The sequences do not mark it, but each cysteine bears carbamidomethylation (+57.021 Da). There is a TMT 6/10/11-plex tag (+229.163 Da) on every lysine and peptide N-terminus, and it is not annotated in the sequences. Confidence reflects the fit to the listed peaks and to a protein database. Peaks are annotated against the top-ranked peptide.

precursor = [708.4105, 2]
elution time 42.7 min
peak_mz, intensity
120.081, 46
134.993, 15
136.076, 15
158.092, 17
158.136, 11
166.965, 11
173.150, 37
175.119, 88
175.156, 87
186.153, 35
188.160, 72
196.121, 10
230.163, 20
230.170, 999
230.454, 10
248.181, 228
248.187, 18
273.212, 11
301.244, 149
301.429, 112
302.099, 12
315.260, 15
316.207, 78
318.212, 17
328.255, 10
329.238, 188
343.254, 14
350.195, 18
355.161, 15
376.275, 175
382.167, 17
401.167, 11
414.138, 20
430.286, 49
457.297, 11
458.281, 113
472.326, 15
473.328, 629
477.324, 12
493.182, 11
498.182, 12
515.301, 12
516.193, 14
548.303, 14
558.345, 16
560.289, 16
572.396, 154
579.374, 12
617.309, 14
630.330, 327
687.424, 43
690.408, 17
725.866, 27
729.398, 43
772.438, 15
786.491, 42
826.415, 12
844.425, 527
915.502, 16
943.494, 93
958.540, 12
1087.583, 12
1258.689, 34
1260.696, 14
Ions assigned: 230.170 -> intact tag | 301.244 -> a1 | 302.099 -> int EGD | 329.238 -> b1 | 376.275 -> y1 | 401.167 -> int EGDV | 430.286 -> a2 | 458.281 -> b2 | 473.328 -> y2 | 515.301 -> b3 | 572.396 -> y3 | 630.330 -> b4 | 687.424 -> y4 | 729.398 -> b5 | 786.491 -> y5 | 826.415 -> b6-H2O | 844.425 -> b6 | 915.502 -> a7 | 943.494 -> b7 | 958.540 -> y7 | 1087.583 -> y8
Ranked matches:
1. VEGDVDVPK (99%)
PTMs: only the fixed ones; Elemental formula: C57[13C]8H108N12[15N]2O20; Monoisotopic mass: 1414.8073 Da; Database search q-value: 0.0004; Source protein: Gasdermin-A (Gsdma, Q9EST1); Protein's organism: Mus musculus; Measured neutral mass: 1414.806 Da; Residues the ladder does not order: none

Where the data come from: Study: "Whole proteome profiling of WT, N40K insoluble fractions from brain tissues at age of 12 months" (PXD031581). The sample comes from Mus musculus. Peptides were generated by digestion with trypsin. Precursors were fragmented using HCD; instrument: Q Exactive HF.